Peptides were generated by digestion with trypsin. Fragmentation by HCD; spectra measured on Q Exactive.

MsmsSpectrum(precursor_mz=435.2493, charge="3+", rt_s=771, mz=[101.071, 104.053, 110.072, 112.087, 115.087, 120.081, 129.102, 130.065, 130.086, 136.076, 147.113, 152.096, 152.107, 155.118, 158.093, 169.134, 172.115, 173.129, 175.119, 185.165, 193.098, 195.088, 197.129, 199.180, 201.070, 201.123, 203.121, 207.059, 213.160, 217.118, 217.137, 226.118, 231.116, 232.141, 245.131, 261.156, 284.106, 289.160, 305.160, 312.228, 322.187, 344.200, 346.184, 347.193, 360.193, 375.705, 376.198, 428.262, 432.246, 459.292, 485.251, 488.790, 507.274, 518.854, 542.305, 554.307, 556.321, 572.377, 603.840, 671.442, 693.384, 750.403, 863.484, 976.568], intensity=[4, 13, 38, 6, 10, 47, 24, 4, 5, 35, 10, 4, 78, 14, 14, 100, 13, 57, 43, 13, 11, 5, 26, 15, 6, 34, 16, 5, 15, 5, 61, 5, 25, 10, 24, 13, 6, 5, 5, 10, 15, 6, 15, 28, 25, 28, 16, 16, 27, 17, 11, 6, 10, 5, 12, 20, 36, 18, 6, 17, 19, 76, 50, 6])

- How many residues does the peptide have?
  It contains 11 residues.

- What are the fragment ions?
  [(101.071, "immonium Q"), (104.053, "immonium M"), (110.072, "immonium H"), (112.087, "immonium R-NH3"), (158.093, "y1-NH3"), (169.134, "a2"), (175.119, "y1"), (195.088, "GH internal"), (197.129, "b2"), (203.121, "VM-CO internal"), (217.137, "MI-CO internal"), (231.116, "VM internal"), (232.141, "y2"), (245.131, "MI internal"), (344.200, "VMI internal"), (347.193, "y5²⁺"), (375.705, "y6²⁺"), (428.262, "y3"), (432.246, "y7²⁺"), (488.790, "y8²⁺"), (554.307, "y9²⁺"), (556.321, "y4"), (603.840, "y10²⁺"), (693.384, "y5"), (750.403, "y6"), (863.484, "y7"), (976.568, "y8")]

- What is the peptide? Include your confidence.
  PVMIIGHQK(+68.03)GR (highly likely)

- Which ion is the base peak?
  Peak at m/z 169.134, assigned a2: the first 2 residues (PV), charge 1+, minus CO.

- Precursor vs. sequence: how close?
  The calculated m/z comes out at 435.2483, for an error of +2.3 ppm.